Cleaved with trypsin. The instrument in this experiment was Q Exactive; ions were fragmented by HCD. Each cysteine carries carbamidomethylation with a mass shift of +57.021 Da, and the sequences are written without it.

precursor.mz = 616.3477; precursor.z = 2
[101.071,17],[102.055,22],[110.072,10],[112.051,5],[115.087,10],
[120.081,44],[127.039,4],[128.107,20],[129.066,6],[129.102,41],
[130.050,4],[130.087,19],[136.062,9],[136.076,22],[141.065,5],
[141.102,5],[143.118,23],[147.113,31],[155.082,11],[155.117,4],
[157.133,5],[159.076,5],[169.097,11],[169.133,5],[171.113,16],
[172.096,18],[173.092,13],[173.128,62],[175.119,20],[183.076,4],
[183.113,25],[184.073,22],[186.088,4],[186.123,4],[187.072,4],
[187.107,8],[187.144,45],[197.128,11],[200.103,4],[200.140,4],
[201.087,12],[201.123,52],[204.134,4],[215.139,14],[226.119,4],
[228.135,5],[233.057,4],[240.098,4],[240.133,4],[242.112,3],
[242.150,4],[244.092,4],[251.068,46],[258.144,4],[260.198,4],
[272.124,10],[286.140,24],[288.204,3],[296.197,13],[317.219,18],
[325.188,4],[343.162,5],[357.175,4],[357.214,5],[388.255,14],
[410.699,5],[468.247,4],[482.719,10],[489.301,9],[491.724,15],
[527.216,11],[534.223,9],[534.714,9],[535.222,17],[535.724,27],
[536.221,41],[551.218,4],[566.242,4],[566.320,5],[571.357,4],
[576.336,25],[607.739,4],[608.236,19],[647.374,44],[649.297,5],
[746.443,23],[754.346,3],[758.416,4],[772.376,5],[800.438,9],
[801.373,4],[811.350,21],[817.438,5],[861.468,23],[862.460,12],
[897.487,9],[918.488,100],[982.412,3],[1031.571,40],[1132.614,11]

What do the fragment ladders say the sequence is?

Converting the precursor at m/z 616.3477 (2+) to neutral mass gives 1230.681 Da.

y series, C-terminal residue first, counted from water plus a proton (19.018):
y1 147.113: +128.095 = K
y2 260.198: +113.085 = L/I
y3 317.219: +57.021 = G
y4 388.255: +71.036 = A
y5 489.301: +101.046 = T
y6 576.336: +87.035 = S
y7 647.374: +71.038 = A
y8 746.443: +99.069 = V
y9 861.468: +115.025 = D
y10 918.488: +57.020 = G
y11 1031.571: +113.083 = L/I
y12 1132.614: +101.043 = T
Step from the final y ion to the whole peptide (MH+): 99.07 = V

Spectrum assigned to VTIGDVASTAGLK (calc. 1230.682 Da). These steps cannot tell L from I.

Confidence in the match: 99%
Explained peaks:
y1-H2O+ 129.102
y1-NH3+ 130.087
y1+ 147.113
a2+ 173.128
b2-H2O+ 183.113
b2+ 201.123
int. VAS-H2O 240.133
int. AGL 242.150
int. VAS 258.144
y2+ 260.198
int. GDV 272.124
int. IGD 286.140
b3-H2O+ 296.197
y3+ 317.219
int. GDVA 343.162
y4+ 388.255
b5-H2O+ 468.247
y5+ 489.301
y6+ 576.336
y7+ 647.374
y8+ 746.443
y9+ 861.468
y10+ 918.488
y11+ 1031.571
y12+ 1132.614